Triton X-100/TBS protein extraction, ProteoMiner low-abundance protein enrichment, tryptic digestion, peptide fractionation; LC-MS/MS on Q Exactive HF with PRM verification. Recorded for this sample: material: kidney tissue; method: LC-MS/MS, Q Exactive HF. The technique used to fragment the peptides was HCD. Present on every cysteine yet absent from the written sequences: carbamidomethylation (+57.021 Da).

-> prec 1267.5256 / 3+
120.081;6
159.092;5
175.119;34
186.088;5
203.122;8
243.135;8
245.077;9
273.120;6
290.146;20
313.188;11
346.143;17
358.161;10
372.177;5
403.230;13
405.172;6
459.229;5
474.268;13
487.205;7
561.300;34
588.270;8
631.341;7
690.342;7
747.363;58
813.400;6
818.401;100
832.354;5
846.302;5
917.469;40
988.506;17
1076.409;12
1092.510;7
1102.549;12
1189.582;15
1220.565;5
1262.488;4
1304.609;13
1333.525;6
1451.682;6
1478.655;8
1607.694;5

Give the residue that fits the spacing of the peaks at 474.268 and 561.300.
The two peaks differ by 87.032; this matches serine (S), residue mass 87.032.

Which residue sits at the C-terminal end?
Arginine (R)

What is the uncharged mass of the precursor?
Multiplying (m/z − 1.00728) by 3 gives a neutral mass of 3799.555 Da.

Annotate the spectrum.
818.40,y8+
747.36,y7+
917.47,y9+
561.30,y5+
175.12,y1+
290.15,y2+
988.51,y10+
346.14,b3+
1189.58,y12+
1304.61,y13+
403.23,y3+
474.27,y4+
1102.55,y11+
1076.41,b9+
358.16,int(DLE)
245.08,int(ED)
588.27,b5+
243.14,int(LE)
203.12,a2+
487.21,int(DLEE)
690.34,y6+
1451.68,y14+
120.08,imm(F)
273.12,y2-NH3+
1333.53,b11+
186.09,int(AN)
372.18,int(LEE)
159.09,imm(W)
459.23,b4+
1262.49,b10+

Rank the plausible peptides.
{"MVDLEEDEDWANADELEDDDFDSNAVAGESALDR": "very strong, 99%"}

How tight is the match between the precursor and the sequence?
With a calculated m/z of 1267.5219, the error comes to +2.9 ppm.

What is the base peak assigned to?
The ion observed at m/z 818.401 is y8+. It represents the last 8 residues (AGESALDR), charge 1+.

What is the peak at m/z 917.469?
m/z 917.469 is assigned as y9+, that is, the last 9 residues (VAGESALDR), charge 1+.